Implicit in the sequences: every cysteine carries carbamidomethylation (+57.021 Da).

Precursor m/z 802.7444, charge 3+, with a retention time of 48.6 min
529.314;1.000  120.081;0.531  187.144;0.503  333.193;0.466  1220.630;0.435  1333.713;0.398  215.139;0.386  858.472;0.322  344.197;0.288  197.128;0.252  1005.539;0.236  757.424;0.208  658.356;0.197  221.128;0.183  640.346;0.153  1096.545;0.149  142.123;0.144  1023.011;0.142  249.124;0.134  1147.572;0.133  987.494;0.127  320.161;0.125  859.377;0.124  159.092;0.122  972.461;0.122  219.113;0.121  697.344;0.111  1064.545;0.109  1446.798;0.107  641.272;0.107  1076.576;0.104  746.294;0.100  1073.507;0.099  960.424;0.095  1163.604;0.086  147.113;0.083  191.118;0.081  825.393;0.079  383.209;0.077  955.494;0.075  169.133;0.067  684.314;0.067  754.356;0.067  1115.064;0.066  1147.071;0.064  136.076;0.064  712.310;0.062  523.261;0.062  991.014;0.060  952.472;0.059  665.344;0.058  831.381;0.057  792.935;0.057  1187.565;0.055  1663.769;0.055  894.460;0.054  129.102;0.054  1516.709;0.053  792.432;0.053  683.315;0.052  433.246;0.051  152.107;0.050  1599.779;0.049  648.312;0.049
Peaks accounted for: y(1) (147.113); y(2) (333.193); y(4) (529.314); y(5) (658.356); y(6) (757.424); y(7) (858.472); y(8) (1005.539); y(9) (1076.576); y(10) (1163.604); y(11) (1220.630); y(12) (1333.713); y(13) (1446.798); y(14)++ (792.432); y(16)++ (894.460); y(18)++ (987.494); y(19)++ (1023.011); y(20)++ (1096.545); y(21)++ (1147.071); b(2) (215.139); b(4) (433.246); b(9) (960.424); b(10) (1073.507); y(1)-H2O (129.102); y(5)-H2O (640.346); y(18)-CH4SO++ (955.494); y(19)-CH4SO++ (991.014); y(20)-CH4SO++ (1064.545); y(21)-CH4SO++ (1115.064); b(2)-H2O (197.128); b(3)-H2O (344.197); a(2) (187.144); int(FA-CO) (191.118); int(FA) (219.113); int(TF-CO) (221.128); int(TF) (249.124); int(TFA) (320.161); int(PVW) (383.209); imm F (120.081); imm W (159.092); y(14)++ M+1 (792.935); y(21)++ M+1 (1147.572)
First choice: ITFAADGM(ox)HIIGSAFTVEPVWK
P(correct): 0.99
Other contenders: n/a
Elemental formula: C112H168N26O31S
Calculated monoisotopic mass: 2405.2090 Da
Observed mass: 2405.211 Da

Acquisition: Source species: Prevotella intermedia ATCC 25611 = DSM 20706. Sample conditions: strain: ATCC 25611. The peptides result from digestion with trypsin. Instrument = Orbitrap Fusion Lumos.